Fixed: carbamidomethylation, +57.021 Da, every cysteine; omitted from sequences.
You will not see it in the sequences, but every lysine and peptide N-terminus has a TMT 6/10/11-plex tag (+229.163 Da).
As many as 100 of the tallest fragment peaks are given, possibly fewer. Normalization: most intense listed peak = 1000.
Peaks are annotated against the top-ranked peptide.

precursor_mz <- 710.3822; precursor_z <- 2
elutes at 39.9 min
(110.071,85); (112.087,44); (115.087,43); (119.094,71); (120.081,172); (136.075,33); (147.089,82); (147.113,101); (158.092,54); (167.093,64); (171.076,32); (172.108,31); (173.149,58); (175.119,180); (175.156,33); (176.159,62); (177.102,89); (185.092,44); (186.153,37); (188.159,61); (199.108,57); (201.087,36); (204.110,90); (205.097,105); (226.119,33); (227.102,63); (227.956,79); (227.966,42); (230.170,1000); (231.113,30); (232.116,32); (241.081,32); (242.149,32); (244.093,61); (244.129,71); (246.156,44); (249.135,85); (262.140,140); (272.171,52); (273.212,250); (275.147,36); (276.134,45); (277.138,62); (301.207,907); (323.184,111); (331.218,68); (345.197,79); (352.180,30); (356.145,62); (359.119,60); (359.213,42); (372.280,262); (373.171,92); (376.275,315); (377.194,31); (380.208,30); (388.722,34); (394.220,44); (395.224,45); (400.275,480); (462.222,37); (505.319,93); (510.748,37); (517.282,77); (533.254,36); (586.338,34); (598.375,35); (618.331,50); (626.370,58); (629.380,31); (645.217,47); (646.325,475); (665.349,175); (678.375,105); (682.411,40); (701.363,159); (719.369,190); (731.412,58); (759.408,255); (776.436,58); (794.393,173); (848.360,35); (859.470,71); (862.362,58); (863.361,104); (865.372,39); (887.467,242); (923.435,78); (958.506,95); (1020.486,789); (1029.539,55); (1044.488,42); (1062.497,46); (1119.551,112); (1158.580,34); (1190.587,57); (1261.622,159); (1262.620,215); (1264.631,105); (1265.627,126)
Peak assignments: 376.28 y1 +K; 505.32 y2 +E; 665.35 y3 +C; 794.39 y4 +E; 923.44 y5 +E; 462.22 y5²⁺; 1020.49 y6 +P; 510.75 y6²⁺; 1119.55 y7 +V; 301.21 b1 +A; 400.28 b2 +V; 626.37 b4 +PE; 1044.49 b7 +ECE; 273.21 a1; 372.28 a2; 598.38 a4; 356.15 int. PEE; 645.22 int. PEECE; 230.17 tag ion
Proposed peptide: AVPEECEK
How sure: near certain
Elemental formula: C55[13C]8H104N12[15N]2O20S | Calculated monoisotopic mass: 1418.7481 Da | Share of listed intensity explained: 44% | Backbone bonds with an ion: 7 of 7 | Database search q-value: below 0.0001

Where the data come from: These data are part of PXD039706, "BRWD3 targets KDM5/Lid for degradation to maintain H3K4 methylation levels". Sample organism: Drosophila melanogaster. Sample details: material: embryos; time: 18-24 h after egg laying; extract: anti-HA immunoprecipitation; mixed conditions: BRWD3-HA IP and Oregon-R control IP, 3 replicates each. Cleaved with trypsin. Fragmentation by HCD; spectra measured on Orbitrap Fusion.